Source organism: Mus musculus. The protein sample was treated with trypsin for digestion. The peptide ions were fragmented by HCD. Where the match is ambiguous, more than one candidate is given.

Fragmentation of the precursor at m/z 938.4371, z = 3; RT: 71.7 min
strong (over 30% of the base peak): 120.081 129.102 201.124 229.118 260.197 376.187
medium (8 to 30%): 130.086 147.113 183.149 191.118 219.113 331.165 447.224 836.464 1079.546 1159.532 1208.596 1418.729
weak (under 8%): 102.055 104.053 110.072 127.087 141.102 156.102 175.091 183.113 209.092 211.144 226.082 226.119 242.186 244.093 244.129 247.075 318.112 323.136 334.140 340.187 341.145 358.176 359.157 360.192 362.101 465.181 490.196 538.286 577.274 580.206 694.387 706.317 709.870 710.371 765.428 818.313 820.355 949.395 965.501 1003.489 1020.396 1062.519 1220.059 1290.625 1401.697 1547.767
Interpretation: DIFAMDDKSENEPIENEAARYDLK - 99%
Modified residues: none | Molecular formula: C120H185N31O45S | Monoisotopic mass: 2812.2862 Da | Error: +1.2 ppm | Intensity explained: 87% | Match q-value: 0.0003 | Protein match: Succinate--CoA ligase [GDP-forming] subunit beta, mitochondrial (Suclg2, Q9Z2I8) | Protein positions: 273-296 | Protein's organism: Mus musculus | Measured neutral mass: 2812.289 Da | Order not shown by the fragments: D1-I2, M5-D7, K8-N11, P13-I14
Peak annotations:
102.055,imm(E)
104.053,imm(M)
120.081,imm(F)
129.102,y1-18
130.086,y1-17
147.113,y1
183.149,int. PI-28
191.118,int. FA-28
201.124,a2
211.144,int. PI
219.113,int. FA
226.082,int. EN-18
229.118,b2
242.186,y2-18
244.093,int. EN
244.129,int. DK
247.075,int. MD
260.197,y2
318.112,int. AMD
323.136,int. NEP-18
340.187,int. EPI
341.145,int. NEP
358.176,b3-18
359.157,int. DDK
362.101,int. MDD
376.187,b3
447.224,b4
465.181,int. FAMD
490.196,int. MDDK
538.286,y4
694.387,y5
709.870,y12^2+
710.371,y12^2+ iso1
765.428,y6
836.464,y7
965.501,y8
1003.489,y17^2+
1062.519,y9-17
1079.546,y9
1208.596,y10
1220.059,b21^2+
1401.697,y12-17
1418.729,y12
1547.767,y13